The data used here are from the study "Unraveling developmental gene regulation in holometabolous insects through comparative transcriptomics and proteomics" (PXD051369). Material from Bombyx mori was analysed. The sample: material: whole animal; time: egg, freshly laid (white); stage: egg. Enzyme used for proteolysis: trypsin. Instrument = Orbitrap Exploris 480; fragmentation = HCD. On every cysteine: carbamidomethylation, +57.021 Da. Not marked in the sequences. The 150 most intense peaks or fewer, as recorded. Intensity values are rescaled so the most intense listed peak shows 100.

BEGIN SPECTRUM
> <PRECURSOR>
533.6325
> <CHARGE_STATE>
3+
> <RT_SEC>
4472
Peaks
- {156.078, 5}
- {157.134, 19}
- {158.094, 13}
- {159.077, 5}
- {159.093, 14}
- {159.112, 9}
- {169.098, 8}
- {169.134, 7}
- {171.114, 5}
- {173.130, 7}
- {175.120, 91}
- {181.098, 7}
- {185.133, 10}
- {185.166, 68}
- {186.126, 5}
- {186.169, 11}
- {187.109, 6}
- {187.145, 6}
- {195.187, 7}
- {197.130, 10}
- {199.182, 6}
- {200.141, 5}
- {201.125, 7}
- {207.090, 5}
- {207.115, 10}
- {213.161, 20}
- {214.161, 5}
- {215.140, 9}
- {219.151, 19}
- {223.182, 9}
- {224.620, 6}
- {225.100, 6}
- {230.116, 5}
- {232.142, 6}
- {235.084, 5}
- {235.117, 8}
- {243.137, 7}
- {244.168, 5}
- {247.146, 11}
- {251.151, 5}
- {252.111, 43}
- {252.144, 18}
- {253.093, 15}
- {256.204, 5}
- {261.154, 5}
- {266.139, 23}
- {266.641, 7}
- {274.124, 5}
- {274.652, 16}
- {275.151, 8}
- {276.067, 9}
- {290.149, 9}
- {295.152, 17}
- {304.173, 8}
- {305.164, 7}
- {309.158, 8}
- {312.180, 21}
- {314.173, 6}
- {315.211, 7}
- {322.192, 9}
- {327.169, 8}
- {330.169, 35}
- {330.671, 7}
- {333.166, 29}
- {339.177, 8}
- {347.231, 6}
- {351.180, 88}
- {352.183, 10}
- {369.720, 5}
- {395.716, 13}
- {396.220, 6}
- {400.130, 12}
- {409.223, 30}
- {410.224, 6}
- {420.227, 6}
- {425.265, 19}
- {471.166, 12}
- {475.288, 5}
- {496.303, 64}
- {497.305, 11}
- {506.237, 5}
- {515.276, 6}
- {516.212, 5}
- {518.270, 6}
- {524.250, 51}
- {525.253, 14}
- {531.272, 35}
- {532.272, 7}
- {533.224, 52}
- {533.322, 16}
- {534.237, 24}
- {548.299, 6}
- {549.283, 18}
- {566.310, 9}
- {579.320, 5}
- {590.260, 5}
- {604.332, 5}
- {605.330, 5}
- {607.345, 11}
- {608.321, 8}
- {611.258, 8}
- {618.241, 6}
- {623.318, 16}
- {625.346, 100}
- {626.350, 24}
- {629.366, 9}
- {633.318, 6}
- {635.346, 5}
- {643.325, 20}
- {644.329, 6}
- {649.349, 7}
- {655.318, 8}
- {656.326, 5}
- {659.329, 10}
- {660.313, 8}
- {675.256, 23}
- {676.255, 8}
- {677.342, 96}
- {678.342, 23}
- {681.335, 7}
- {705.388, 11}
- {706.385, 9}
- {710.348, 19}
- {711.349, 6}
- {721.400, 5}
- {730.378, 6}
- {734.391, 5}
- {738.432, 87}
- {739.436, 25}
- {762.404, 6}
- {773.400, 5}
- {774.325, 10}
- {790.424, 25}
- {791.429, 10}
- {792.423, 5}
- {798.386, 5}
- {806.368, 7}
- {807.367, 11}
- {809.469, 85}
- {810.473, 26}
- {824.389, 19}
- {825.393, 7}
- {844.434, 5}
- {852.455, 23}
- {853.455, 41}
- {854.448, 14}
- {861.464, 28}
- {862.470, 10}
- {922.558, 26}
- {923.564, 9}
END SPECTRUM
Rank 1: HNVPTQLAIEALHR, probability 0.99
Formula: C70H115N23O20; Mass error: +4.2 ppm; Matched intensity: 55%; Cleavages seen: 12 of 13; Protein: Ubiquinone biosynthesis monooxygenase COQ6, mitochondrial (coq6, A0A8R2G905); Protein positions: 422-435; Taxon: Bombyx mori; Observed mass: 1597.876 Da
Labelled peaks: y1-17 158.094, internal VP-28 169.134, y1 175.120, internal VP 197.130, internal IE-28 215.140, b4(2+) 224.620, internal TQ 230.116, b2-17 235.084, internal IE 243.137, internal LH 251.151, b2 252.111, b5-18(2+) 266.139, b5-18(2+)+i 266.641, y2-17 295.152, y5-18(2+) 304.173, internal PTQ-18 309.158, y2 312.180, internal AIE 314.173, internal ALH 322.192, internal PTQ 327.169, b6-18(2+) 330.169, b6-18(2+)+i 330.671, b3-18 333.166, b6(2+) 339.177, b3 351.180, b3+i 352.183, y6(2+) 369.720, b7(2+) 395.716, b7(2+)+i 396.220, y3 425.265, y4 496.303, y4+i 497.305, b5-18 531.272, b5-18+i 532.272, b5 549.283, y5-17 608.321, y5 625.346, y5+i 626.350, a6 649.349, b6-18 659.329, b6-17 660.313, b6 677.342, b6+i 678.342, y6-17 721.400, y6 738.432, y6+i 739.436, b7-17 773.400, b7 790.424, b7+i 791.429, y7 809.469, y7+i 810.473, b8-17 844.434, b8 861.464, b8+i 862.470, y8 922.558, y8+i 923.564
Probable co-eluting peptide: VIFTEQTVK [z=2] - b2 213.161, y3 347.231, y4 475.288, y5 604.332, y6 705.388, y7 852.455